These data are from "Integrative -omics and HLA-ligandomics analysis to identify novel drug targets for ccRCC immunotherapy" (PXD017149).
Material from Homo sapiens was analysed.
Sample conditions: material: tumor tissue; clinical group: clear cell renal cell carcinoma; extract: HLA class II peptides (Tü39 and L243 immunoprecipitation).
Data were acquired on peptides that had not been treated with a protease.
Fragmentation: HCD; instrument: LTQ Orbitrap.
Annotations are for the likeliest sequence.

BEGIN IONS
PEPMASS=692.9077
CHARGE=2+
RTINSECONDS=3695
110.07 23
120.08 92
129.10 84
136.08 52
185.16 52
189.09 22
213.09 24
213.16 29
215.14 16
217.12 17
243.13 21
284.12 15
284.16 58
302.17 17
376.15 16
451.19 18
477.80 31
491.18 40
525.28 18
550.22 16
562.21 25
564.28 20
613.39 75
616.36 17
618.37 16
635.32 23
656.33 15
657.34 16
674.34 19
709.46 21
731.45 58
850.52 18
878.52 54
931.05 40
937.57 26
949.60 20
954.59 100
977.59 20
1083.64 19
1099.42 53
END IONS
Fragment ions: [(616.36, "y5"), (954.59, "y8"), (477.80, "y8++"), (1083.64, "y9"), (189.09, "b2"), (302.17, "b3"), (937.57, "y8-NH3"), (284.16, "b3-H2O"), (709.46, "internal PLKKLE")]
ID: STIEPLKKLENL
Estimated confidence: probable
Elemental formula: C62H109N15O20
Calculated mass: 1383.7973 Da
Explained intensity: 24%
Bond coverage: 4 of 11
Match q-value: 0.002
Neutral mass: 1383.801 Da
Residues whose order the peaks leave open: S1-T2, P5-K7, K8-L12